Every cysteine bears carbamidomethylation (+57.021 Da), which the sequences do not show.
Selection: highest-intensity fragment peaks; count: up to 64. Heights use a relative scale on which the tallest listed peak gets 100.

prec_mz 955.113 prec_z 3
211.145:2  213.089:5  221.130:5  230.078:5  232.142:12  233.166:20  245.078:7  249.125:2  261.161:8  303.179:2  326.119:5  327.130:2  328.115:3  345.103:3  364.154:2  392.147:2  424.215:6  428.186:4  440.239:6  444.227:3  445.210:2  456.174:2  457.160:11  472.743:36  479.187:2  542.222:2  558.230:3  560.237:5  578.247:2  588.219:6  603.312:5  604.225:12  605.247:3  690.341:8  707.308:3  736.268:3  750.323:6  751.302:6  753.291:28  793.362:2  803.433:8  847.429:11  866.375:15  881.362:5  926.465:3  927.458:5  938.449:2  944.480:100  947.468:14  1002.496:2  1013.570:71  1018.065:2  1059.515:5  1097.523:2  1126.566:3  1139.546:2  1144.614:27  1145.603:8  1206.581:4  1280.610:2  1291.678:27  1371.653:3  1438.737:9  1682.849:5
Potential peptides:
1. LFNDDFGSSFLDGELFDPPFYHQR (prob. 90%)
Mods: none | Molecular formula: C134H179N31O40 | Calculated monoisotopic mass: 2862.2926 Da | Share of listed intensity explained: 36% | Cleavages seen: 8 of 23 | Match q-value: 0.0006 | Protein match: Putative heat shock-related protein (Q4PM52) | Residues: 16-39 | Measured neutral mass: 2862.317 Da | Order not shown by the fragments: L1-F2, N3-L15, P19-F20, Q23-R24
Assigned peaks:
a2: 233.17
b2: 261.16
y2: 303.18
y6++: 424.22
y3: 440.24
y7++: 472.74
y4: 603.31
y6: 847.43
y7-NH3: 927.46
y7: 944.48
y8: 1059.52
y9: 1206.58

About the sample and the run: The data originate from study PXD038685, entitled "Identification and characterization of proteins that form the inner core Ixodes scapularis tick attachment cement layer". The study's record names Ixodes scapularis and Oryctolagus cuniculus. Recorded for this sample: extract: urea protein extract, trypsin digest. Enzyme: trypsin. Mass spectrometer: Q Exactive HF.